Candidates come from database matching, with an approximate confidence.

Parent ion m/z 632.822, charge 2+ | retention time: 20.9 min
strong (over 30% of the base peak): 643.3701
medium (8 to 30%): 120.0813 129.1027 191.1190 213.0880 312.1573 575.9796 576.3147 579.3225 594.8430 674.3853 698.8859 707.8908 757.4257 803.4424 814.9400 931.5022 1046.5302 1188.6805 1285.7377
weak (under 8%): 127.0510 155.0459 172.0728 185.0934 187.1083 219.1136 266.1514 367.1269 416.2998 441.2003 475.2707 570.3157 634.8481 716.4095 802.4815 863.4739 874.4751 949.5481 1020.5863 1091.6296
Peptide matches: {"AFDGASGALNVSR": "99%"}
Elemental formula: C53H85N17O19
Intensity explained: 17%
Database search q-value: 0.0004
Source protein: LarA-like N-terminal domain-containing protein (SAMN02745219_01411, A0A1M6F9H2)
Order taken from the database: A1-F2, G7-L9, N10-R13
Fragment annotation:
m/z 475.2707: y4
m/z 716.4095: y7
m/z 803.4424: y8
m/z 874.4751: y9
m/z 931.5022: y10
m/z 1046.5302: y11
m/z 219.1136: b2
m/z 191.1190: a2
m/z 120.0813: F immonium

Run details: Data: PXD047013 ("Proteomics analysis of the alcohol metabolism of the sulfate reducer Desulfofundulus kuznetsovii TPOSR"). In terms of species, the sample is from Desulfofundulus sp. TPOSR. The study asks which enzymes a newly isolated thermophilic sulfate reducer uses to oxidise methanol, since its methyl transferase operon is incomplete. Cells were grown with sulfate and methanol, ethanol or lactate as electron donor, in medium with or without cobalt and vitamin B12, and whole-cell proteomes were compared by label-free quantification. The sample: strain: TPOSR (DSM 110707); genome: GCF_011393055.1; material: cells; treatment: methanol (20 mM) as electron donor; time: mid-exponential phase. The sample was digested using trypsin. The mass spectrometer used was Orbitrap Exploris 480, with HCD as the fragmentation method.